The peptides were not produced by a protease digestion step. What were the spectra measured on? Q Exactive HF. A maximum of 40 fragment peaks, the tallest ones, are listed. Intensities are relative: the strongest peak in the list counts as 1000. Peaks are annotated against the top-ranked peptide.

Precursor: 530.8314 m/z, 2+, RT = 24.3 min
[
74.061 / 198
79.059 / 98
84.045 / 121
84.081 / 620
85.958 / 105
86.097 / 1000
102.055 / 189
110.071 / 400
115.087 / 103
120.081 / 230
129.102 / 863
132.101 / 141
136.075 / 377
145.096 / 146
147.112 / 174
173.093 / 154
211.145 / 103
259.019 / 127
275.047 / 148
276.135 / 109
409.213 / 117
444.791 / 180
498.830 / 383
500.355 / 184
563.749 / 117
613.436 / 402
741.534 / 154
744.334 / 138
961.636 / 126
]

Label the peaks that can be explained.
- 132.101: y1
- 500.355: y4
- 613.436: y5
- 741.534: y6
- 444.791: y7++
- 173.093: b2
- 74.061: a1
- 145.096: a2
- 498.830: precursor-CH4SO++
- 84.081: Imm-K-NH3
- 86.097: Imm-L/I

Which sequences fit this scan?
TAM(ox)KLLRVL [99%]

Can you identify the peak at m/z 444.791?
That's y7++ at m/z 444.791, in other words the last 7 residues (MKLLRVL), charge 2+.

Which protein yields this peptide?
RNA polymerase II-associated protein 1 (RPAP1, Q9BWH6), residues 620 to 628.

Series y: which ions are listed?
y1, y4, y5, y6 and y7.